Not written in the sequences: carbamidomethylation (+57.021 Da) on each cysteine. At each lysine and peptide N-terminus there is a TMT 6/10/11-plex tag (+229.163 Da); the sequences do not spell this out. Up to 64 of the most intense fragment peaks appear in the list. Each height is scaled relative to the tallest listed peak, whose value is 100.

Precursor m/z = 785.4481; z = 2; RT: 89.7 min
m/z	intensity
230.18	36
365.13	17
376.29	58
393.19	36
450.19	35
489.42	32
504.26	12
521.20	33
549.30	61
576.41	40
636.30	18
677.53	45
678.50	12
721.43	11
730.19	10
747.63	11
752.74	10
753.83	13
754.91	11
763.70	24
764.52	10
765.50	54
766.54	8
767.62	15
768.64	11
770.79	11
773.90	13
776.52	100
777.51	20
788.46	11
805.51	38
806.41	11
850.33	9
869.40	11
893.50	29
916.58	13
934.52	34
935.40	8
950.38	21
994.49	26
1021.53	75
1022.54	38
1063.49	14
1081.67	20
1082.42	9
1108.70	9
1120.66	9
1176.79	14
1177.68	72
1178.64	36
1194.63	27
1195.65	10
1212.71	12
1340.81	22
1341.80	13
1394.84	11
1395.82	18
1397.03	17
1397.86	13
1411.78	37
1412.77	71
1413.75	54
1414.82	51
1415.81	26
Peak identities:
776.52: precursor-H2O++
1021.53: y7
1177.68: y9
549.30: b3
376.29: y1
765.50: b5
677.53: y4
576.41: y3
805.51: y5
1022.54: y7 M+1
1178.64: y9 M+1
393.19: b1
450.19: b2
934.52: y6
521.20: a3
489.42: y2
893.50: b6
1194.63: b9
994.49: b7
1081.67: b8
636.30: b4
365.13: a1
1063.49: b8-H2O
916.58: y6-H2O
678.50: y4 M+1
806.41: y5 M+1
788.46: y5-NH3
1195.65: b9 M+1
1120.66: y8
766.54: b5 M+1
935.40: y6 M+1
Interpretation: YGVSEQTSLK
ID confidence: firm, 99%
Modified residues: only the fixed ones; Calculated mass: 1568.8816 Da; Intensity explained: 62%; Backbone bonds with an ion: 9 of 9; From protein: Rho GTPase-activating protein 21 (ARHGAP21, Q5T5U3); Residues: 303-312; Species: Homo sapiens; Order not shown by the fragments: none

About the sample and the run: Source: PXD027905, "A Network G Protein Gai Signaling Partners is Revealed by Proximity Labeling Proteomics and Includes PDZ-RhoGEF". Organism of origin: Homo sapiens. Protease for the digest: trypsin. Fragmentation: CID; instrument: Orbitrap Fusion. Expect fragment mass errors of up to 0.5 m/z.